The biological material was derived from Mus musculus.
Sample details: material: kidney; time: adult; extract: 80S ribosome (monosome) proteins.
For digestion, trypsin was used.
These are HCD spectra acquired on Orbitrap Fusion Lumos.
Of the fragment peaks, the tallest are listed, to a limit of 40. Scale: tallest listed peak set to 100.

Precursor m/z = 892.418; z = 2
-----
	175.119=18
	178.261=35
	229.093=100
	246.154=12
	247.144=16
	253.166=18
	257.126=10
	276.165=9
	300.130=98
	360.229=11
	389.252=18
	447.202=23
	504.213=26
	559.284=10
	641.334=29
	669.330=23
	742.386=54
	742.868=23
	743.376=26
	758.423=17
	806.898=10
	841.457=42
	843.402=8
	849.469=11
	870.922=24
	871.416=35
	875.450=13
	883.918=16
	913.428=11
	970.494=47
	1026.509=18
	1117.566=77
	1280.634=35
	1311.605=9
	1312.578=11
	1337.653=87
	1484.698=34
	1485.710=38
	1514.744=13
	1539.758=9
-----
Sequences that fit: {"[Carbamyl]-GAGAFGYFEVTHDITR": 0.90}
Share of listed intensity explained: 75% | Bonds covered: 13 of 15 | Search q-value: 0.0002 | Observed mass: 1782.821 Da
Assigned peaks: 175.119 y1+; 276.165 y2+; 389.252 y3+; 641.334 y5+; 742.386 y6+; 841.457 y7+; 970.494 y8+; 1117.566 y9+; 559.284 y9++; 1280.634 y10+; 1337.653 y11+; 669.330 y11++; 1484.698 y12+; 742.868 y12++; 806.898 y14++; 229.093 b3+; 300.130 b4+; 447.202 b5+; 504.213 b6+; 883.918 precursor-NH3++; 743.376 y12++ M+1; 1485.710 y12+ M+1